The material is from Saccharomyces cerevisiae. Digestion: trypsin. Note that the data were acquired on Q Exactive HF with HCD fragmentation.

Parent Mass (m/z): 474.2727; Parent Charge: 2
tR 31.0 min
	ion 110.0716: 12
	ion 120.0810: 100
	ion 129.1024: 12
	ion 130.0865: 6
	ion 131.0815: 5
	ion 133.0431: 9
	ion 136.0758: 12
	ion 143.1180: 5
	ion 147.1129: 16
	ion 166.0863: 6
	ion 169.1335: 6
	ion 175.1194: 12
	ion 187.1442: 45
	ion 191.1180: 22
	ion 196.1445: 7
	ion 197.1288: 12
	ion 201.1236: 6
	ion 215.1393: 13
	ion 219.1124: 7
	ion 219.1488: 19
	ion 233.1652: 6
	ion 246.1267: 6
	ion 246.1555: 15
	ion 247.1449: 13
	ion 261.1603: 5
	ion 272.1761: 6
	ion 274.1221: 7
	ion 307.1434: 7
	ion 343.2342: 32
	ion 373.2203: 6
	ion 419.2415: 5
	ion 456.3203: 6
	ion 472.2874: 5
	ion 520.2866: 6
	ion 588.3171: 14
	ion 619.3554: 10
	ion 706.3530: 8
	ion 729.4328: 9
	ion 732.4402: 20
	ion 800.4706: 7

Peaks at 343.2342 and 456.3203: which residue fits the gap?
The peaks are 113.0861 apart, matching leucine or isoleucine (L/I) with residue mass 113.0841.

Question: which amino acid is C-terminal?
K = lysine.

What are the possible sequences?
FAC[Carbamidomethyl]LLPVK - 98%

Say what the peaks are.
120.0810 F immonium; 129.1024 y1-H2O; 130.0865 y1-NH3; 133.0431 C(cam) immonium; 147.1129 y1; 191.1180 a2; 219.1124 b2; 343.2342 y3; 456.3203 y4; 729.4328 y6; 800.4706 y7

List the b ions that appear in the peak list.
b2.

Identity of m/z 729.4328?
m/z 729.4328, ion y6, the last 6 residues (CLLPVK), charge 1+.

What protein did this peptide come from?
GMP synthase [glutamine-hydrolyzing] (GUA1, P38625), residues 448 to 455.

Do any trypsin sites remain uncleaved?
Zero.